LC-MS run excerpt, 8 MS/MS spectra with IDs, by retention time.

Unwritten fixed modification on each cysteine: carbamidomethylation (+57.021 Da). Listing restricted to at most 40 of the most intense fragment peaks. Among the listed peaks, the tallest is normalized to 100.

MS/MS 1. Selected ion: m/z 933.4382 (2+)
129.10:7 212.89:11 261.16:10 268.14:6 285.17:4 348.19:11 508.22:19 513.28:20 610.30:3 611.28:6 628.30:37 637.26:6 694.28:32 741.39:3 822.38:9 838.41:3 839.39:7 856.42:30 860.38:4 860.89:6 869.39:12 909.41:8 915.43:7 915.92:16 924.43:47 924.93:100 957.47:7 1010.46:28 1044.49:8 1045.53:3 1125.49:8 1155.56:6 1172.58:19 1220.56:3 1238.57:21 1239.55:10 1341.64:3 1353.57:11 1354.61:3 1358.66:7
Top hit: QRLDDLDTSKGECSGGK 99%
Theoretical neutral mass: 1864.8585 Da
Fragment assignments: y3 = 261.16, y4 = 348.19, y5 = 508.22, y6 = 637.26, y7 = 694.28, y8 = 822.38, y9 = 909.41, y10 = 1010.46, y11 = 1125.49, y12 = 1238.57, b2 = 285.17, b4 = 513.28, b5 = 628.30, b6 = 741.39, b7 = 856.42, b8 = 957.47, b9 = 1044.49, b10 = 1172.58, b12 = 1358.66, b16(2+) = 860.38, y1-H2O = 129.10, y12-H2O = 1220.56, y16-NH3(2+) = 860.89, b2-NH3 = 268.14, b5-H2O = 610.30, b5-NH3 = 611.28, b7-H2O = 838.41, b7-NH3 = 839.39, b10-NH3 = 1155.56, b12-NH3 = 1341.64, p-H2O(2+) = 924.43, p-NH3(2+) = 924.93

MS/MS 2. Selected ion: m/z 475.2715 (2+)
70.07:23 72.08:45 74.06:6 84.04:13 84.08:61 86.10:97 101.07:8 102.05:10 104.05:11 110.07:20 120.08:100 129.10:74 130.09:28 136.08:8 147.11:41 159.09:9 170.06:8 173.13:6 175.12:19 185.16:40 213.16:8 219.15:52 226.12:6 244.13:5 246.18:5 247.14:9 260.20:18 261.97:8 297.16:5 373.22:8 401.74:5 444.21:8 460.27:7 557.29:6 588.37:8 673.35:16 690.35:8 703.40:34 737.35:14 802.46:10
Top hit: FVDKAEIK 99%
Theoretical neutral mass: 948.5280 Da
Fragment assignments: y1 = 147.11, y2 = 260.20, y4 = 460.27, y5 = 588.37, y6 = 703.40, y7 = 802.46, y7(2+) = 401.74, b2 = 247.14, b6 = 690.35, y1-H2O = 129.10, y1-NH3 = 130.09, a2 = 219.15, int(DK) = 244.13, int(DKAE) = 444.21, immonium V = 72.08, immonium E-H2O = 84.04, immonium K-NH3 = 84.08, immonium L/I = 86.10, immonium E = 102.05, immonium F = 120.08

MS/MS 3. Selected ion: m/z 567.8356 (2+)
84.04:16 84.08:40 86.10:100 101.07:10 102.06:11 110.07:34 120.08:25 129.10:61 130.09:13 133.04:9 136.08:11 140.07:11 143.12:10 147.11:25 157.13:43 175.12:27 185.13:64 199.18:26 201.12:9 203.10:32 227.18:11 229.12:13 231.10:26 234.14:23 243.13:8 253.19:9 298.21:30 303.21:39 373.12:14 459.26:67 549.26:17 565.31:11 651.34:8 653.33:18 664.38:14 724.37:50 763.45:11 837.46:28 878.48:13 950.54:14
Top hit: ALLIAGHPGTGK 99%
Theoretical neutral mass: 1133.6557 Da
Fragment assignments: y1 = 147.11, y5 = 459.26, y7 = 653.33, y8 = 724.37, y9 = 837.46, y10 = 950.54, b2 = 185.13, b3 = 298.21, y1-H2O = 129.10, y1-NH3 = 130.09, a2 = 157.13, int(LL-CO) = 199.18, int(LL) = 227.18, immonium K-NH3 = 84.08, immonium L/I = 86.10, immonium H = 110.07

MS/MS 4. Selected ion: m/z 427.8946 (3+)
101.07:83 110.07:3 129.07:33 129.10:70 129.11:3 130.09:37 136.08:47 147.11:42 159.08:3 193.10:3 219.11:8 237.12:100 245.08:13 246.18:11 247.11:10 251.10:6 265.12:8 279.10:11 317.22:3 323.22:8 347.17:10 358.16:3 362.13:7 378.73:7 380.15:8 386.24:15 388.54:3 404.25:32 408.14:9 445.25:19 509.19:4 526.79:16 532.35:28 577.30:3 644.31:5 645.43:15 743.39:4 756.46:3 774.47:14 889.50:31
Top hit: GATYDEIKSAVK 99%
Theoretical neutral mass: 1280.6612 Da
Fragment assignments: y1 = 147.11, y2 = 246.18, y3 = 317.22, y4 = 404.25, y5 = 532.35, y6 = 645.43, y6(2+) = 323.22, y7 = 774.47, y8 = 889.50, y8(2+) = 445.25, y9(2+) = 526.79, y10(2+) = 577.30, b2 = 129.07, y1-H2O = 129.10, y1-NH3 = 130.09, y4-H2O = 386.24, y7-H2O = 756.46, y7-H2O(2+) = 378.73, a2 = 101.07, int(SA) = 159.08, int(TY-CO) = 237.12, int(DE) = 245.08, int(TY-H2O) = 247.11, int(YD-CO) = 251.10, int(TY) = 265.12, int(YD) = 279.10, int(DEI) = 358.16, int(TYD-H2O) = 362.13, int(TYD) = 380.15, int(YDE) = 408.14, int(TYDE) = 509.19, immonium Y = 136.08

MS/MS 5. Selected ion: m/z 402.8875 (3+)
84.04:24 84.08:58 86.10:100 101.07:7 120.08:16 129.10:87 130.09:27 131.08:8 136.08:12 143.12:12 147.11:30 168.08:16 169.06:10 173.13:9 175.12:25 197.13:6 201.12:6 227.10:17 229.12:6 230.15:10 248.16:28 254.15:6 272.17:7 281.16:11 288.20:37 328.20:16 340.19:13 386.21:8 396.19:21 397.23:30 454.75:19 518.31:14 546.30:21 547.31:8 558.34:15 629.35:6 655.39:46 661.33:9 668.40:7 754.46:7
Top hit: QGLDFRLETK 90%
Theoretical neutral mass: 1205.6404 Da
Fragment assignments: y1 = 147.11, y2 = 248.16, y6(2+) = 397.23, y7(2+) = 454.75, y1-H2O = 129.10, y1-NH3 = 130.09, y2-H2O = 230.15, b2-H2O = 168.08, b2-NH3 = 169.06, b3-H2O = 281.16, b4-H2O = 396.19, a1 = 101.07, int(FRLE) = 546.30, immonium E-H2O = 84.04, immonium K-NH3 = 84.08, immonium L/I = 86.10, immonium F = 120.08

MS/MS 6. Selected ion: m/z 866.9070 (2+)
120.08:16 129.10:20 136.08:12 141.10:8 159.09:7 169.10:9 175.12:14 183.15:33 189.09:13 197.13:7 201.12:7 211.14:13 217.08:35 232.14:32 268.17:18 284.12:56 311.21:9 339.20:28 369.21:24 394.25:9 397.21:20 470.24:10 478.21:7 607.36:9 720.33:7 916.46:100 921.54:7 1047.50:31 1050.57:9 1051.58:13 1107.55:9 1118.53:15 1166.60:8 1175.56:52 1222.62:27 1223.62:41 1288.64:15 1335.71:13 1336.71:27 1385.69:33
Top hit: SEMPLGAMPVLEMDGR 99%
Theoretical neutral mass: 1731.7994 Da
Fragment assignments: y1 = 175.12, y2 = 232.14, y4 = 478.21, y6 = 720.33, y8 = 916.46, y9 = 1047.50, y10 = 1118.53, y11 = 1175.56, y12 = 1288.64, y13 = 1385.69, b2 = 217.08, a2 = 189.09, int(PL-CO) = 183.15, int(PV) = 197.13, int(PL) = 211.14, int(PLG) = 268.17, int(PLGA) = 339.20, int(PLGAM) = 470.24

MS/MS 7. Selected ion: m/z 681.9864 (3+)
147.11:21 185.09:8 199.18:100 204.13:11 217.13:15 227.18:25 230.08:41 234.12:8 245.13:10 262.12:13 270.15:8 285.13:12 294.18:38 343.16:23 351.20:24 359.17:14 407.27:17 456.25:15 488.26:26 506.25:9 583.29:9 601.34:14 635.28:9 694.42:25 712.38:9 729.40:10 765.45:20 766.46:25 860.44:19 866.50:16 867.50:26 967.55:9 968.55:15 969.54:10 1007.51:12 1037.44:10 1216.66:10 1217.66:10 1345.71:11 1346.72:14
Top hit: IPFNFECEFMQLHFGK 99%
Theoretical neutral mass: 2042.9383 Da
Fragment assignments: y1 = 147.11, y2 = 204.13, y3 = 351.20, y4 = 488.26, y5 = 601.34, y6 = 729.40, y7 = 860.44, y8 = 1007.51, b8 = 1037.44, y6-NH3 = 712.38, int(PFN) = 359.17, int(PFNFE) = 635.28

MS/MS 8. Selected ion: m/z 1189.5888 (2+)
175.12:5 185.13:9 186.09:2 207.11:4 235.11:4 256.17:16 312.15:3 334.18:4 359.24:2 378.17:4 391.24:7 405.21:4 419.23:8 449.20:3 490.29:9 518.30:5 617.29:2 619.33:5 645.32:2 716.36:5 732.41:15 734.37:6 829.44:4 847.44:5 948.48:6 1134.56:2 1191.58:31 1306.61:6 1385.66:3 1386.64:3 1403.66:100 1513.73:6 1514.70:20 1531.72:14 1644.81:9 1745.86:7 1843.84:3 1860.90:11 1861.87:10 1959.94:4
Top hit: ALAYVDTLQPDGWTDIEMALR 99%
Theoretical neutral mass: 2377.1624 Da
Fragment assignments: y1 = 175.12, y3 = 359.24, y4 = 490.29, y5 = 619.33, y6 = 732.41, y8 = 948.48, y9 = 1134.56, y10 = 1191.58, y11 = 1306.61, y12 = 1403.66, y14 = 1644.81, y15 = 1745.86, y16 = 1860.90, y17 = 1959.94, b2 = 185.13, b3 = 256.17, b4 = 419.23, b5 = 518.30, b7 = 734.37, y12-H2O = 1385.66, y12-NH3 = 1386.64, y16-NH3 = 1843.84, b7-H2O = 716.36, b8-H2O = 829.44, b14-H2O = 1513.73, b14-NH3 = 1514.70, a4 = 391.24, int(AY-CO) = 207.11, int(AY) = 235.11, int(AYV) = 334.18, int(YVD) = 378.17, int(AYVD) = 449.20

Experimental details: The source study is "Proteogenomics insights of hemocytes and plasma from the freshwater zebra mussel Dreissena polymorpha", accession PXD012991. Biological source: Dreissena polymorpha. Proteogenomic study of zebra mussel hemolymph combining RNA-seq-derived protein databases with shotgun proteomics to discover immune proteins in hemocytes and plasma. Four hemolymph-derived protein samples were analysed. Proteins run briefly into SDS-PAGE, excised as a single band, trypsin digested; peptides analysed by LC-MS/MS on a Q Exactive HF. Protease used: trypsin.